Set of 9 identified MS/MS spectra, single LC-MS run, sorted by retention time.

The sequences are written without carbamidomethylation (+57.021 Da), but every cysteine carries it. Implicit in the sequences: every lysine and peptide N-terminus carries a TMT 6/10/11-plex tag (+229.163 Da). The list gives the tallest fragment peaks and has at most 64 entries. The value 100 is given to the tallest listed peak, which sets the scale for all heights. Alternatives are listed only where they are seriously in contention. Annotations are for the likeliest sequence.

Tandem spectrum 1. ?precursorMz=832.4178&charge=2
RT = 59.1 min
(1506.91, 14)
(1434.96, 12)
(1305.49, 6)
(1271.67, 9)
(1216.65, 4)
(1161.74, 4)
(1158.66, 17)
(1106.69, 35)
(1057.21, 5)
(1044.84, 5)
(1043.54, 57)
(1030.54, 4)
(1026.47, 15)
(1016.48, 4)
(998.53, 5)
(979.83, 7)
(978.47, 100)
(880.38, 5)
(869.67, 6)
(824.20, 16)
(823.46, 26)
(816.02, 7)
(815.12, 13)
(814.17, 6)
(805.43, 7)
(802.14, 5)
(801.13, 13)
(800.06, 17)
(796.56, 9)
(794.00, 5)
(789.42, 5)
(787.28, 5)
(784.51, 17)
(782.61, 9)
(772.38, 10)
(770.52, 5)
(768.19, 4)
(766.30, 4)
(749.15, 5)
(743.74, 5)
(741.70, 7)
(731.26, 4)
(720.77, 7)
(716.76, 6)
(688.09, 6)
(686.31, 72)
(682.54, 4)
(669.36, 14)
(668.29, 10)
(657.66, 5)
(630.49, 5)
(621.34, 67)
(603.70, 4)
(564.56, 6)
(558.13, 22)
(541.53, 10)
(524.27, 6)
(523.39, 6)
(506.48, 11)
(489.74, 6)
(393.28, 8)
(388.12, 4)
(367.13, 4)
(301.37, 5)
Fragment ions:
  558.13 y5
  686.31 y6
  1043.54 y9
  1158.66 y10
  1271.67 y11
  393.28 b1
  506.48 b2
  621.34 b3
  978.47 b6
  1106.69 b7
  668.29 y6-H2O
  669.36 y6-NH3
  784.51 y7-NH3
  1026.47 y9-NH3
  823.46 p-H2O++
Best match: YLDQNDQPTNAR
Confidence: very strong
Next best: none close
Formula: C67[13C]4H111N20[15N]O25 | Protein: Centrosomal protein CEP41 (PAPYR_1121, A0ABQ8UTL1) | Taxon: Paratrimastix pyriformis | Order not shown by the fragments: Q4-D6, P8-R12

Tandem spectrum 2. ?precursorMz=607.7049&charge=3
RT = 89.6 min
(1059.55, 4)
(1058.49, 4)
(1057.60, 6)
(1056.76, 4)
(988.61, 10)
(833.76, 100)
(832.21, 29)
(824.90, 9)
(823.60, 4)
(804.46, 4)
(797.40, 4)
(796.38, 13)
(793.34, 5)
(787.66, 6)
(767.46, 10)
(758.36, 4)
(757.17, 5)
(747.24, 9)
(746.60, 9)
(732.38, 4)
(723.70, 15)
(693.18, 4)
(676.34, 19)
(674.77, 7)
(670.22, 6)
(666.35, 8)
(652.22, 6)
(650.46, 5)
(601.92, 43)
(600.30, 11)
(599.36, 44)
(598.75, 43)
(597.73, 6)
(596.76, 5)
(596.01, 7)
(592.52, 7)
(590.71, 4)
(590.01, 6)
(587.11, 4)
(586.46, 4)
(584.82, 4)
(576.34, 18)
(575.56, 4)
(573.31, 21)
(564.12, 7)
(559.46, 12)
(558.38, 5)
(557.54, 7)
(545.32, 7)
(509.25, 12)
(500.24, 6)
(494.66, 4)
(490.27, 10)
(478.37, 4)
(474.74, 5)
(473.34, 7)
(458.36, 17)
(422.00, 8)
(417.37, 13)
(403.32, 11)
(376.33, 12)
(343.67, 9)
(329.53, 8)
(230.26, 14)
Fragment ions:
  376.33 y1
  490.27 y2
  676.34 y3
  804.46 y4
  988.61 y6
  747.24 y8++
  343.67 b2++
  833.76 b3
  417.37 b3++
  509.25 b5++
  573.31 b6++
  666.35 b7++
  723.70 b8++
  473.34 y2-NH3
  559.46 y7-H2O++
  601.92 p-H2O+++
Best match: VKFPSQWNK
Confidence: very strong
Next best: none close
Formula: C78[13C]12H140N17[15N]3O19 | Protein: U3 small nucleolar ribonucleoprotein IMP3 (PAPYR_6780, A0ABQ8UEH6) | Taxon: Paratrimastix pyriformis | Order not shown by the fragments: P4-S5

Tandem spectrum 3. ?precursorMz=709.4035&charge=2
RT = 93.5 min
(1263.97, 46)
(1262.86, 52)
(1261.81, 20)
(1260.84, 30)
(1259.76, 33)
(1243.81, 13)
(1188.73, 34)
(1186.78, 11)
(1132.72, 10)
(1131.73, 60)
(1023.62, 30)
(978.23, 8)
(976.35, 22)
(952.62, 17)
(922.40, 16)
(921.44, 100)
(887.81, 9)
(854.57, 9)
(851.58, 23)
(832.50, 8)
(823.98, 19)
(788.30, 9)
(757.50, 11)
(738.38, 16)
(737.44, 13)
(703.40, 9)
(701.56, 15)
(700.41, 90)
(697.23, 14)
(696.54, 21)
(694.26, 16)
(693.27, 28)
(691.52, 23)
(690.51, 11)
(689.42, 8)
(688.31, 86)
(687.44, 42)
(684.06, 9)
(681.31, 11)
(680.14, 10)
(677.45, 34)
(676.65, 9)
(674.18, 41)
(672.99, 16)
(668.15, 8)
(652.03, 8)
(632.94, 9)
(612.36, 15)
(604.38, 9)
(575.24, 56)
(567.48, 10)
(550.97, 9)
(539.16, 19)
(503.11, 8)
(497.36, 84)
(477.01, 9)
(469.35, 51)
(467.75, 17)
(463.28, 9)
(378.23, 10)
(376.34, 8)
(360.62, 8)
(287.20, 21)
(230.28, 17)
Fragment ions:
  567.48 y5
  737.44 y7
  921.44 y9
  1131.73 y11
  287.20 b1
  497.36 b3
  681.31 b5
  738.38 b6
  851.58 b7
  952.62 b8
  1023.62 b9
  1186.78 b10
  1243.81 b11
  378.23 y3-NH3
  469.35 a3
  700.41 p-H2O++
  922.40 y9 M+1
  1132.72 y11 M+1
Best match: GPLPSGLTAYGR
Confidence: very strong
Next best: none close
Formula: C61[13C]4H105N16[15N]O18 | Protein: Uncharacterized protein (PAPYR_3471, A0ABQ8UMN1) | Taxon: Paratrimastix pyriformis | Order not shown by the fragments: P2-L3, P4-S5

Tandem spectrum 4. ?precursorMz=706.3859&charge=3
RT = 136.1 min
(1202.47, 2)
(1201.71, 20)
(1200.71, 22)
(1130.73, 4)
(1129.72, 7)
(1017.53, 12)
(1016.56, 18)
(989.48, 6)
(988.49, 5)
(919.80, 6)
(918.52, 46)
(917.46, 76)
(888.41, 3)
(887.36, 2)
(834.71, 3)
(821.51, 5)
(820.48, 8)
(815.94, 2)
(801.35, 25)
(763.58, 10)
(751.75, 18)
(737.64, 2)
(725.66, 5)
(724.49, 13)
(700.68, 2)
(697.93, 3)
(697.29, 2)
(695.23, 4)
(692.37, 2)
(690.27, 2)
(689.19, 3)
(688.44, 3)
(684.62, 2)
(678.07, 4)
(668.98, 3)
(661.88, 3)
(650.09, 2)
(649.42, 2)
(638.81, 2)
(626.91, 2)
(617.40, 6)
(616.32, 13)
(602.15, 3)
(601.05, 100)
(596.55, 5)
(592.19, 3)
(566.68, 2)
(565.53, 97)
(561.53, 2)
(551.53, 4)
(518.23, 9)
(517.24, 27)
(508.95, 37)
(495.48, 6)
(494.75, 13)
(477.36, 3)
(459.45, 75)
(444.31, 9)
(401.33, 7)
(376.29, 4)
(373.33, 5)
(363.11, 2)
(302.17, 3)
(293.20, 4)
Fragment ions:
  517.24 y4
  616.32 y5
  763.58 y6
  820.48 y7
  917.46 y8
  459.45 y8++
  988.49 y9
  494.75 y9++
  551.53 y10++
  596.55 b4
  724.49 b5
  444.31 b6++
  1016.56 b7
  508.95 b7++
  1129.72 b8
  565.53 b8++
  1200.71 b9
  601.05 b9++
  649.42 b10++
  678.07 b11++
  751.75 b12++
  801.35 b13++
  518.23 y4 M+1
  617.40 y5 M+1
  725.66 b5 M+1
  821.51 y7 M+1
  918.52 y8 M+1
  1017.53 b7 M+1
  1130.73 b8 M+1
  1201.71 b9 M+1
Best match: IGPVQYEIAPGFVPNMR
Confidence: very strong
Next best: none close
Formula: C95[13C]4H154N23[15N]O25S | Protein: RNA-splicing ligase RtcB homolog (PAPYR_5177, A0ABQ8UI47) | Taxon: Paratrimastix pyriformis | Order not shown by the fragments: I1-V4, P14-R17

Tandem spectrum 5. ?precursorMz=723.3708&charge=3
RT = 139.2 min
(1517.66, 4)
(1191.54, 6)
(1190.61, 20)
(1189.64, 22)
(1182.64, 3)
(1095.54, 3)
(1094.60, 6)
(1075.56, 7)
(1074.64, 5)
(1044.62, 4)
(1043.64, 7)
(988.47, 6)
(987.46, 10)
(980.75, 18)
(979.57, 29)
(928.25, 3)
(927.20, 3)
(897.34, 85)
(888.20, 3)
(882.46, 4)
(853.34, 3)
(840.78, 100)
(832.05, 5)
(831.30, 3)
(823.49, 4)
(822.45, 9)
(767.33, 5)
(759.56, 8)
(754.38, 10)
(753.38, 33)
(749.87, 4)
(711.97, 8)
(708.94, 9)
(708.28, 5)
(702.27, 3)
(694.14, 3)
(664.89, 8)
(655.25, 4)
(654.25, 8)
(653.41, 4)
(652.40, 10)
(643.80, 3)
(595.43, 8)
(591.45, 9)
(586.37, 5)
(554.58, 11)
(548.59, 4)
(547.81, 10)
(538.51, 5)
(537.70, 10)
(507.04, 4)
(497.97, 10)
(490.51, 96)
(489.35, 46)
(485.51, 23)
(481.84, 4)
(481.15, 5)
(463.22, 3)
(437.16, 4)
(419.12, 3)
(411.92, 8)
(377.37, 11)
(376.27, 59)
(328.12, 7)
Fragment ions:
  376.27 y1
  489.35 y2
  652.40 y3
  767.33 y4
  882.46 y5
  979.57 y6
  490.51 y6++
  1094.60 y7
  547.81 y7++
  591.45 y8++
  664.89 y9++
  708.28 y10++
  654.25 b4
  753.38 b5
  987.46 b7
  1074.64 b8
  537.70 b8++
  1189.64 b9
  595.43 b9++
  643.80 b10++
  840.78 b13++
  897.34 b14++
  485.51 b7-H2O++
  586.37 b9-H2O++
  822.45 b6-H2O or y12-H2O++
  377.37 y1 M+1
  653.41 y3 M+1
  655.25 b4 M+1
  754.38 b5 M+1
  980.75 y6 M+1
  988.47 b7 M+1
  1095.54 y7 M+1
  1190.61 b9 M+1
Best match: GYGFVSFSDPDDYLK
Confidence: very strong
Next best: none close
Formula: C96[13C]8H148N18[15N]2O30 | Protein: RNA-binding protein 42 (PAPYR_1178, A0ABQ8UV97) | Taxon: Paratrimastix pyriformis | Order not shown by the fragments: G1-F4

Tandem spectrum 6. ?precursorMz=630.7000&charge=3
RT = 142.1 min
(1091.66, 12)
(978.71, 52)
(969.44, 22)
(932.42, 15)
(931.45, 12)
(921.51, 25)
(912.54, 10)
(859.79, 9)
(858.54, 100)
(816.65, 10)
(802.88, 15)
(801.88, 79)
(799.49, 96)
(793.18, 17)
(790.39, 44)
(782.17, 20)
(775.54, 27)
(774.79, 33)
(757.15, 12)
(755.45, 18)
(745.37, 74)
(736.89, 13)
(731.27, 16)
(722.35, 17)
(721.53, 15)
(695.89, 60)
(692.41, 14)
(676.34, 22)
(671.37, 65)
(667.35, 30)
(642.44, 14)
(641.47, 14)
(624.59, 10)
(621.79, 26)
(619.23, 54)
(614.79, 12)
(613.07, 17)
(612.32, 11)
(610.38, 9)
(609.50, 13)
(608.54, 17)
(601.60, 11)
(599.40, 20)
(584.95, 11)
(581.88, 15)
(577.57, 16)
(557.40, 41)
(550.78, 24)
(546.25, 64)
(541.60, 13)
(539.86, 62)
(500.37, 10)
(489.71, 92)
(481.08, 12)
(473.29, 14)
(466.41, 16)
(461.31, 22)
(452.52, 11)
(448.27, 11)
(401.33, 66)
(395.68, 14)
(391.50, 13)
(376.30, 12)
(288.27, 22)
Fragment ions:
  288.27 y2
  401.33 y3
  500.37 y4
  557.40 y5
  671.37 y6
  799.49 y7
  912.54 y8
  969.44 y9
  550.78 y10++
  731.27 y13++
  676.34 b4
  790.39 b5
  921.51 b6
  978.71 b7
  489.71 b7++
  1091.66 b8
  546.25 b8++
  667.35 b10++
  695.89 b11++
  745.37 b12++
  801.88 b13++
  858.54 b14++
  793.18 b13-H2O++
Best match: SLFVNMGLQNGVLLR
Confidence: very strong
Next best: none close
Formula: C82[13C]4H145N22[15N]O22S | Protein: Pre-mRNA-splicing factor RSE1 (PAPYR_6125, A0ABQ8UH97) | Taxon: Paratrimastix pyriformis | Order not shown by the fragments: S1-L2, F3-V4

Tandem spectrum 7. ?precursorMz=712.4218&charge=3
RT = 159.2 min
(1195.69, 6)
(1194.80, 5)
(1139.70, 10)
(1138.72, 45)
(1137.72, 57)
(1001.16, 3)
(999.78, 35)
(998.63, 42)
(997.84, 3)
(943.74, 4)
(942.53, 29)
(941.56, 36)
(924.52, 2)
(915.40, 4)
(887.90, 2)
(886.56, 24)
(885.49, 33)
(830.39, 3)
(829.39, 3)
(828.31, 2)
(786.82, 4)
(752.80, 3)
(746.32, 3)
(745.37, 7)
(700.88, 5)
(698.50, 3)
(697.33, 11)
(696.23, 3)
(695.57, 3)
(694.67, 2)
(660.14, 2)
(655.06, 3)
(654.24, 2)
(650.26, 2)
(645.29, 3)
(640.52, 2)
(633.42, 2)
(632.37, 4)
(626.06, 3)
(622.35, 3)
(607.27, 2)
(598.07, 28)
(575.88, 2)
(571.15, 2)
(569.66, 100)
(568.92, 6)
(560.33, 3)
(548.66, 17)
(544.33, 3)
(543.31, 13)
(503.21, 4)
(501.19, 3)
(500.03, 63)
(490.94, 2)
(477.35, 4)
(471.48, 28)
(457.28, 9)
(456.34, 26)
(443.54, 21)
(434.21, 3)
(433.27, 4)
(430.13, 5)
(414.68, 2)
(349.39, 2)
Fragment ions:
  503.21 y4
  632.37 y5
  745.37 y6
  941.56 y8
  471.48 y8++
  1137.72 y10
  569.66 y10++
  626.06 y11++
  456.34 b2
  640.52 b4
  697.33 b5
  885.49 b7
  443.54 b7++
  998.63 b8
  500.03 b8++
  548.66 b9++
  1194.80 b10
  598.07 b10++
  924.52 y8-NH3
  457.28 b2 M+1
  633.42 y5 M+1
  698.50 b5 M+1
  746.32 y6 M+1
  1138.72 y10 M+1
Best match: LIPSGMGLPVPVIETINR
Confidence: very strong
Next best: none close
Formula: C94[13C]4H168N23[15N]O26S | Protein: PH domain-containing protein (PAPYR_1382, A0ABQ8UVQ2) | Taxon: Paratrimastix pyriformis | Order not shown by the fragments: L1-I2, P3-S4, M6-G7, P11-V12, T15-R18

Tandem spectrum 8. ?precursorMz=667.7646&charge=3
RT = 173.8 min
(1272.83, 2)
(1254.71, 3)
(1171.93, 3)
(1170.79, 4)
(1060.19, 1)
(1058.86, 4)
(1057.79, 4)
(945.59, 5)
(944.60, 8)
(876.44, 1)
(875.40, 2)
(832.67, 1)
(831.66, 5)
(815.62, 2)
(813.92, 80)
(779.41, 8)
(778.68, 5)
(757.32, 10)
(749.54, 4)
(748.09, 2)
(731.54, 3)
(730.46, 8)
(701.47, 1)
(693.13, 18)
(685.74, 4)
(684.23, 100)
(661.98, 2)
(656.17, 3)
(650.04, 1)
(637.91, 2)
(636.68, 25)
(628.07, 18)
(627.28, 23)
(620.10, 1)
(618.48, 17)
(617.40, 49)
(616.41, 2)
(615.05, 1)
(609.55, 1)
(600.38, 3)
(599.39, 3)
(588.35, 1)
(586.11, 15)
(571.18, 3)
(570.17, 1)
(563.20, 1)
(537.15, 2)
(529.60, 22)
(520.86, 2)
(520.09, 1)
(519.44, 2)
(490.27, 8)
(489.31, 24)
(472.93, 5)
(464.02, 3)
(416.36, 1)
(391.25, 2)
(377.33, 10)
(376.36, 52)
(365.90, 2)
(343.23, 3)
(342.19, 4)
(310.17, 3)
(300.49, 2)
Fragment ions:
  376.36 y1
  489.31 y2
  617.40 y3
  730.46 y4
  365.90 y4++
  831.66 y5
  571.18 b3
  1170.79 b8
  586.11 b8++
  636.68 b9++
  693.13 b10++
  757.32 b11++
  813.92 b12++
  599.39 y3-H2O
  627.28 b9-H2O++
  529.60 y7++ or b7++
  684.23 b10-H2O++ or b4
  377.33 y1 M+1
  490.27 y2 M+1
  618.48 y3 M+1
  731.54 y4 M+1
  832.67 y5 M+1
  1171.93 b8 M+1
Best match: LVELPYLLTIQLK
Confidence: very strong
Next best: none close
Formula: C91[13C]8H167N17[15N]2O23 | Protein: Ubiquitin carboxyl-terminal hydrolase 47 (PAPYR_2406, A0ABQ8UQC4) | Taxon: Paratrimastix pyriformis | Order not shown by the fragments: L1-E3, L4-L8

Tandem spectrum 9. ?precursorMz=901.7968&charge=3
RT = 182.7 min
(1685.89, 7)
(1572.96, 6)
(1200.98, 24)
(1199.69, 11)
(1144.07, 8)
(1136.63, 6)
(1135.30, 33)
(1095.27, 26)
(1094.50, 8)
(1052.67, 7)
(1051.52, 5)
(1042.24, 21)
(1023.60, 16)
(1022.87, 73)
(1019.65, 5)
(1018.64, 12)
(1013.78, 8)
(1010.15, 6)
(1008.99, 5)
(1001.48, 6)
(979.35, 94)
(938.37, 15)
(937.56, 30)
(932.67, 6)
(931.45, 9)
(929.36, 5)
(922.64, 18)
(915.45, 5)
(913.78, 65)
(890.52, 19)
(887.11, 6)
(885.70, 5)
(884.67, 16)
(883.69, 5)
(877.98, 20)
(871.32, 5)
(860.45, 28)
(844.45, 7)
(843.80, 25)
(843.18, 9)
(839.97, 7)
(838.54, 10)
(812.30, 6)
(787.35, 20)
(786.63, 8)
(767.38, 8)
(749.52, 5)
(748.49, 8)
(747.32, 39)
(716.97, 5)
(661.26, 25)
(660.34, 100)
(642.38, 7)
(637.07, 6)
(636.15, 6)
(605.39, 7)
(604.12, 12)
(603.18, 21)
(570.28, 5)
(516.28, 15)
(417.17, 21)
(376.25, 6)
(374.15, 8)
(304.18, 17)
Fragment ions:
  304.18 y2
  417.17 y3
  516.28 y4
  603.18 y5
  660.34 y6
  747.32 y7
  374.15 y7++
  860.45 y8
  931.45 y9
  1018.64 y10
  767.38 b4
  838.54 b5
  937.56 b6
  1052.67 b7
  1199.69 b8
  787.35 b11++
  1685.89 b12
  843.80 b12++
  887.11 b13++
  922.64 b14++
  979.35 b15++
  1022.87 b16++
  1051.52 b17++
  1094.50 b18++
  1144.07 b19++
  1200.98 b20++
  642.38 y6-H2O
  1001.48 y10-NH3
  877.98 b13-H2O++
  913.78 b14-H2O++
  1135.30 b19-H2O++
  1042.24 b17-H2O++ or y19-NH3++
  661.26 y6 M+1
  748.49 y7 M+1
  938.37 b6 M+1
  1019.65 y10 M+1
Best match: LNFYAVDFDEELSALSGSVLER
Confidence: very strong
Next best: none close
Formula: C119[13C]4H188N27[15N]O40 | Protein: Hydrolase (PAPYR_455, A0ABQ8UVR1) | Taxon: Paratrimastix pyriformis | Order not shown by the fragments: L1-Y4, D9-E11, E21-R22

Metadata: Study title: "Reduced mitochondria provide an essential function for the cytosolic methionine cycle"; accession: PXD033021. This sample is of Paratrimastix pyriformis origin. Sample conditions: material: cells; tmt channels: differential centrifugation subcellular fractions (LOPIT). The protease used was trypsin. Setup: Orbitrap Fusion, CID. Fragment masses are of low resolution, good to about 0.5 m/z.